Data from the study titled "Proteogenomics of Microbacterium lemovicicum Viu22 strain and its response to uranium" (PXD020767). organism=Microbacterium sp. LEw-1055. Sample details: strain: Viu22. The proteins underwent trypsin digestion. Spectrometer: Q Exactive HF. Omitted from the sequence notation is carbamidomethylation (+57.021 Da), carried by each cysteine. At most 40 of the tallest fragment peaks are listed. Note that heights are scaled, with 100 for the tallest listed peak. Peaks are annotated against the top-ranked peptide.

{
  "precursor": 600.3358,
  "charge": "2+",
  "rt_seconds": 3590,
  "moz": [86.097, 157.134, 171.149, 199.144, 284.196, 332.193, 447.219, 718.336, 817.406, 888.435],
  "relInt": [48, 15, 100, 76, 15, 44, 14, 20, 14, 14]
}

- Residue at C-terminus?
  It is lysine (K).

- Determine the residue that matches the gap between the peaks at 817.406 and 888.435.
  For a gap of 71.029, the match is alanine (A), with residue mass 71.037.

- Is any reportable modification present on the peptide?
  No, nothing to report.

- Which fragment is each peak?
  332.193 is y4+; 447.219 is y5+; 718.336 is y8+; 817.406 is y9+; 888.435 is y10+; 199.144 is b2+; 171.149 is a2+; 284.196 is int VLA; 86.097 is immonium L/I

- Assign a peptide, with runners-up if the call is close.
  1) VVLAVDGVDGAGK 99%

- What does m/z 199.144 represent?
  The peak at m/z 199.144 is the ion b2+, which here means the first 2 residues (VV), charge 1+.

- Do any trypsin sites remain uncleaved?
  No site was missed.

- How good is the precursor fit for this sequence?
  That is an error of +1.1 ppm, since the calculated m/z is 600.3352.

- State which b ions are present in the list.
  b2.